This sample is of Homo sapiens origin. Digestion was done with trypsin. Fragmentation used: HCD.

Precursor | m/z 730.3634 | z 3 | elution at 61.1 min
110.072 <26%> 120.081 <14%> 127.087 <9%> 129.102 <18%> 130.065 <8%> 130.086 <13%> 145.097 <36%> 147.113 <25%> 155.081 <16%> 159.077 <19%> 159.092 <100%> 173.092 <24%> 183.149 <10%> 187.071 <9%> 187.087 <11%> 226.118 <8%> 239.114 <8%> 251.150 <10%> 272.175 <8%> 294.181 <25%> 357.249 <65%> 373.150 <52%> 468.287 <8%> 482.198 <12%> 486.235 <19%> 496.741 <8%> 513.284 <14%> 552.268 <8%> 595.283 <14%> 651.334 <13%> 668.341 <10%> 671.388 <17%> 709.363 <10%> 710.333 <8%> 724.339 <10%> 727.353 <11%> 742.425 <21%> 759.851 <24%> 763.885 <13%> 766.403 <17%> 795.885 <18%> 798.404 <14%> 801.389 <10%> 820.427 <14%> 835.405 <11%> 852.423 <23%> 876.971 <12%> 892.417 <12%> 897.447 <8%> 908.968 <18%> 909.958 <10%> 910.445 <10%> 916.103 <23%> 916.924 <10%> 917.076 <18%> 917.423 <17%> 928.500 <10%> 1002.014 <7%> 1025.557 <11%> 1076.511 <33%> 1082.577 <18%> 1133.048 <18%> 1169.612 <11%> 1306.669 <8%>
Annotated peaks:
- y1, 147.113
- y3, 357.249
- y5, 671.388
- y6, 742.425
- y7, 928.500
- y8, 1025.557
- y8(2+), 513.284
- y9, 1082.577
- y10, 1169.612
- y11, 1306.669
- y12(2+), 727.353
- y13(2+), 795.885
- y14(2+), 852.423
- y15(2+), 908.968
- y16(2+), 1002.014
- y16(3+), 668.341
- b2, 187.071
- b3, 373.150
- b4, 486.235
- b12(2+), 724.339
- b13(2+), 759.851
- b15(2+), 916.924
- y1-H2O, 129.102
- y1-NH3, 130.086
- y13-CH4SO(2+), 763.885
- y14-CH4SO(2+), 820.427
- y15-CH4SO(2+), 876.971
- a2, 159.077
- internal GP-CO, 127.087
- internal GP, 155.081
- internal QP, 226.118
- internal LH, 251.150
- H immonium, 110.072
- W immonium, 159.092
- b15(2+) isotope, 917.423
Rank 1: DAWLLHM[Oxidation]HSGPWAWQPLK
Est. probability: 99%
Mods: oxidation on M7; Elemental formula: C104H145N27O24S; Monoisotopic mass: 2188.0677 Da; Matched intensity: 63%; Bonds covered: 14 of 17; Protein: F-box only protein 42 (FBXO42, Q6P3S6); Protein positions: 311-328; Species: Homo sapiens; Observed mass: 2188.068 Da; Order not shown by the fragments: D1-A2, W14-Q15, P16-L17